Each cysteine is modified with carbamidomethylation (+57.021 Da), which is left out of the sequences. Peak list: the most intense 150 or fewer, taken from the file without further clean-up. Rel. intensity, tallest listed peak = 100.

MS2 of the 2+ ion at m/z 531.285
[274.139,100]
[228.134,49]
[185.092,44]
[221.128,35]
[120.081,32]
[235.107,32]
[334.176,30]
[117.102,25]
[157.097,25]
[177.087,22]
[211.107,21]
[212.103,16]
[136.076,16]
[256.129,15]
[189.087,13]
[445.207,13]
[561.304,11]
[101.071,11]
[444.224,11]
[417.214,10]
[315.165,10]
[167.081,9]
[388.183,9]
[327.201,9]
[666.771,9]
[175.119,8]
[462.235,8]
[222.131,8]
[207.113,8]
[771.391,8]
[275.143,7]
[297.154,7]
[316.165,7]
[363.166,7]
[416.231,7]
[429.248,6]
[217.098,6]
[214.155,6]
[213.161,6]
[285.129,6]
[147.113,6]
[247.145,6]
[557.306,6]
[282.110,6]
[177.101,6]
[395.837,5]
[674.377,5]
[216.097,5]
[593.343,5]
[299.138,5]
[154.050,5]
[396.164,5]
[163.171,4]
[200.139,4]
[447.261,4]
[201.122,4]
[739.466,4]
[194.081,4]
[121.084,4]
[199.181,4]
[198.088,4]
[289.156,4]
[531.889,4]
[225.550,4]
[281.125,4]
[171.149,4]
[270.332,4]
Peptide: VQSFVLNPSA
Conf.: very high, 99%
Modifications: none
Formula: C48H76N12O15
Monoisotopic mass: 1060.5553 Da
Intensity explained: 69%
Cleavages seen: 7 of 9
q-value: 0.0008
Neutral mass: 1060.555 Da
Specificity: one end was not made by the enzyme
Order not shown by the fragments: V1-Q2, S9-A10
Ions assigned: {"101.07": "imm. Q", "120.08": "imm. F", "121.08": "imm. F iso1", "157.10": "internal-PS-CO", "167.08": "internal-PS-H2O", "177.09": "y2", "185.09": "internal-PS", "198.09": "internal-QS-H2O", "200.14": "a2", "207.11": "internal-SF-CO", "211.11": "b2-NH3", "212.10": "internal-NP", "213.16": "internal-VL", "216.10": "internal-QS", "217.10": "internal-SF-H2O", "228.13": "b2", "235.11": "internal-SF", "247.15": "internal-FV", "256.13": "y3-H2O", "274.14": "y3", "275.14": "y3 iso1", "297.15": "b3-H2O", "315.17": "b3", "316.17": "internal-SFV-H2O", "327.20": "internal-VLN", "334.18": "internal-SFV", "363.17": "internal-QSF", "388.18": "y4", "444.22": "b4-H2O", "445.21": "b4-NH3", "447.26": "internal-SFVL", "462.24": "b4", "561.30": "b5"}

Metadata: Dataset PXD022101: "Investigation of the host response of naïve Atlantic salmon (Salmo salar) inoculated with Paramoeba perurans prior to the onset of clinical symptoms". Species: Salmo salar. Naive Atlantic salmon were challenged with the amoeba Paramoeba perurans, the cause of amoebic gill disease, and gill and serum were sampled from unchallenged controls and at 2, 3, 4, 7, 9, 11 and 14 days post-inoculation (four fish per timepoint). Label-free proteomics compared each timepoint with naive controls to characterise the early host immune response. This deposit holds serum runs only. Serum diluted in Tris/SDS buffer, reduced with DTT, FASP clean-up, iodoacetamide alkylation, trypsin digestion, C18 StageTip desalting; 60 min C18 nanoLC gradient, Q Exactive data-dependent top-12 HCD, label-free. Peptides were generated by digestion with trypsin. Instrument and fragmentation method: Q Exactive, HCD.